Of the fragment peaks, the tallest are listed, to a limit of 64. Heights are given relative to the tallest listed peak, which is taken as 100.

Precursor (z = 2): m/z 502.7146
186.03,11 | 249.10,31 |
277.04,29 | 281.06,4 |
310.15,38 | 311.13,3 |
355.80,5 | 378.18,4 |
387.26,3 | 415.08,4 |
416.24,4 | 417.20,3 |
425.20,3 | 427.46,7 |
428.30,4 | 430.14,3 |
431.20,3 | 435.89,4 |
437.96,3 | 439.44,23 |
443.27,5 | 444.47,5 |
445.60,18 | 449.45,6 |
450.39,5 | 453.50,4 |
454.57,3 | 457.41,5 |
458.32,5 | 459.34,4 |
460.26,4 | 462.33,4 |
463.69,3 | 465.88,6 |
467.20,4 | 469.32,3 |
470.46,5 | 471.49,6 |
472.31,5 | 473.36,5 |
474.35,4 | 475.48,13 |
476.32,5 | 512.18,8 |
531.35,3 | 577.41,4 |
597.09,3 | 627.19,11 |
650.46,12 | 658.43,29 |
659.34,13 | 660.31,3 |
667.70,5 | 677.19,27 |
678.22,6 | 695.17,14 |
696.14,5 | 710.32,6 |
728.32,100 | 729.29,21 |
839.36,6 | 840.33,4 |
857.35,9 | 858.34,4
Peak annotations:
310.15	y2 +YK
425.20	y3 +D
512.18	y4 +S
627.19	y5 +D
728.32	y6 +T
857.35	y7 +E
277.04	b2 +FE
378.18	b3 +T
695.17	b6 +DSD
710.32	y6-H2O
839.36	y7-H2O
677.19	b6-H2O
249.10	a2
678.22	b6-H2O iso1
696.14	b6 iso1
729.29	y6 iso1
Candidate: FETDSDYK
Reliability: 0.99
Formula: C44H61N9O18
Theoretical neutral mass: 1003.4135 Da
Precursor mass error: +1.2 ppm
Backbone bonds with an ion: 6 of 7
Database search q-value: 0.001
Organism: Mesomycoplasma hyopneumoniae
Residues the ladder does not order: Y7-K8

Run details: The study covers Mesomycoplasma hyopneumoniae 232 and Mycoplasma feriruminatoris. Recorded for this sample: strain: 232; material: cells; medium: Hayflick medium without glucose with 0.5% sodium pyruvate; time: 48 h growth. Cleavage enzyme: trypsin. The fragmentation method was CID, and the measurements were made on LTQ Orbitrap Velos. MS2 resolution: low (0.5 m/z tolerance).